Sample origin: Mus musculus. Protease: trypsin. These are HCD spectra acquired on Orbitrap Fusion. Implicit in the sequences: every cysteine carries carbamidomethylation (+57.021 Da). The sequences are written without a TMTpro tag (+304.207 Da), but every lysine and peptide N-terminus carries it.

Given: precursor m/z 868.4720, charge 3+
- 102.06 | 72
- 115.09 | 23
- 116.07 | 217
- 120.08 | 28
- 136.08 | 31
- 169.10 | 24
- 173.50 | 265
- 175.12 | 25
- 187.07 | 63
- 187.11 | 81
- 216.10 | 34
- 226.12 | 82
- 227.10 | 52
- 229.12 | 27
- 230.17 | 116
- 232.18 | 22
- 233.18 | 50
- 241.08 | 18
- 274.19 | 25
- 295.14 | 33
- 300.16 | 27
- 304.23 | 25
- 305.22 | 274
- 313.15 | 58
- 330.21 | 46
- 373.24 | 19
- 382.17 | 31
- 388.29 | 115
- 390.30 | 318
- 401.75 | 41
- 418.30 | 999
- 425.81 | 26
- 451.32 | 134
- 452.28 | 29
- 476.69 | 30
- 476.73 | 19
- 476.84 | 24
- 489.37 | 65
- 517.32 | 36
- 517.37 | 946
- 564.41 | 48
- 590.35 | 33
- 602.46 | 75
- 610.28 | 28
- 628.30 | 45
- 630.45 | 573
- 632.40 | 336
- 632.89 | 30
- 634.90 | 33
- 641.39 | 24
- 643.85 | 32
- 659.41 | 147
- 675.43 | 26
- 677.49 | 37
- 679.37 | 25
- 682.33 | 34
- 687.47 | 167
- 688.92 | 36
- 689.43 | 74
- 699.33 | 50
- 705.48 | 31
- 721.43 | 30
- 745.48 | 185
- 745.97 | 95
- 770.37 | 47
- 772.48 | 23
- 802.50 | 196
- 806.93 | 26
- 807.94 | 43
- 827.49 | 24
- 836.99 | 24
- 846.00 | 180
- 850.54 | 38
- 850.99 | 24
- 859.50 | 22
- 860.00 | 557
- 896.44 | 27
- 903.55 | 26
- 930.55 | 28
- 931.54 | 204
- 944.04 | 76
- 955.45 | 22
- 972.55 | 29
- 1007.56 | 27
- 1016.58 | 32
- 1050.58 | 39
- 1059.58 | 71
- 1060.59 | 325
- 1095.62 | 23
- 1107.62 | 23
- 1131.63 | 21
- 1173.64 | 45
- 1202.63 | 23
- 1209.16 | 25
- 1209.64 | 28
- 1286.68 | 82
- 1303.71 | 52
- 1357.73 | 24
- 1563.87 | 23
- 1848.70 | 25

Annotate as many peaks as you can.
116.07 is y1, 187.11 is y2, 418.30 is b1, 517.37 is b2, 632.40 is b3, 745.48 is b4, 802.50 is b5, 931.54 is b6, 1060.59 is b7, 1286.68 is b9, 860.00 is b10²⁺, 944.04 is b12²⁺, 972.55 is b13²⁺, 1059.58 is b15²⁺, 1173.64 is b17²⁺, 1209.16 is b18²⁺, 169.10 is y2-H2O, 699.33 is y8-H2O, 770.37 is y9-H2O, 850.99 is b10-H2O²⁺, 1007.56 is b14-NH3²⁺, 1050.58 is b15-H2O²⁺, 390.30 is a1, 489.37 is a2, 903.55 is a6, 187.07 is internal GE, 216.10 is internal AGS, 226.12 is internal PAG, 227.10 is internal EP, 229.12 is internal DL, 300.16 is internal LGE, 313.15 is internal PAGS, 641.39 is internal PEK-H2O, 659.41 is internal PEK, 827.49 is internal PEKPA, 102.06 is imm. E, 305.22 is cleaved tag

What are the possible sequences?
IVDLGEEPEKPAGSSVEAAP
Certainty: 0.99

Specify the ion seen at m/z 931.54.
m/z 931.54 is due to b6, that is, the first 6 residues (IVDLGE), charge 1+.

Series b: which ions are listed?
b1, b2, b3, b4, b5, b6, b7, b9, b10, b12, b13, b15, b17 and b18.

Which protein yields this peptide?
Tripartite motif-containing protein 16 (Trim16, Q99PP9), residues 537 to 556.

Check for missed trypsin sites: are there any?
Missed sites: 0.